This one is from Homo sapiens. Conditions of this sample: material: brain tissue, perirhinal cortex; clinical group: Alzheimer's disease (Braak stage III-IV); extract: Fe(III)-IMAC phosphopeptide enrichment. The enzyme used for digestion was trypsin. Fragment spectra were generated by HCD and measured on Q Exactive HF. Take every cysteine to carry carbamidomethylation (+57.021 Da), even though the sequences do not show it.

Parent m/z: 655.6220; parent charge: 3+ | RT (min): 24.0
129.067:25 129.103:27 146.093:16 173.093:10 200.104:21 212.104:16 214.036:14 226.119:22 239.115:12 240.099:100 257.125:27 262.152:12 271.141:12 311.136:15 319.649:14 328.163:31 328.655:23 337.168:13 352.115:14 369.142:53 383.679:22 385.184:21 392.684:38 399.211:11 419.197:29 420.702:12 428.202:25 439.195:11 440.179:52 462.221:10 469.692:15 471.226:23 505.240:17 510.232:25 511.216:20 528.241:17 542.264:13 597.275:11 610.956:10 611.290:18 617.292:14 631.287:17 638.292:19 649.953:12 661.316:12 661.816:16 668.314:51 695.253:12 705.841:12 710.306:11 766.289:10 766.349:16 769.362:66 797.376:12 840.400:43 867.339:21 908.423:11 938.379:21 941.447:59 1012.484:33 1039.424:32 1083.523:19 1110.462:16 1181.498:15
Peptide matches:
  QQEAAQQAATATAS(ph)EHSR - very high
PTMs: phosphorylation on S14
Precursor mass error: +2.9 ppm
Organism: Homo sapiens
Precursor neutral mass: 1963.844 Da
Residues the ladder does not order: E3-A5, S14-E15, S17-R18
Fragment ions: 173.093 internal AT, 200.104 internal AQ, 239.115 b2-H2O, 240.099 b2-NH3, 257.125 b2, 262.152 y2, 271.141 internal AAQ, 328.163 internal AQQ, 369.142 b3-NH3, 385.184 y7-H3PO4 2+, 399.211 y3, 420.702 y8-H3PO4 2+, 439.195 b4-H2O, 440.179 b4-NH3, 469.692 y8 2+, 471.226 y9-H3PO4 2+, 510.232 b5-H2O, 511.216 b5-NH3, 528.241 b5, 542.264 y11-H3PO4 2+, 597.275 y5-H3PO4, 638.292 b6-H2O, 649.953 precursor-NH3 3+, 668.314 y6-H3PO4, 695.253 y5, 705.841 y14-H3PO4 2+, 710.306 y13-H2O 2+, 766.289 y6, 766.349 b7-H2O, 769.362 y7-H3PO4, 840.400 y8-H3PO4, 867.339 y7, 908.423 b9-H2O, 938.379 y8, 941.447 y9-H3PO4, 1012.484 y10-H3PO4, 1039.424 y9, 1083.523 y11-H3PO4, 1110.462 y10, 1181.498 y11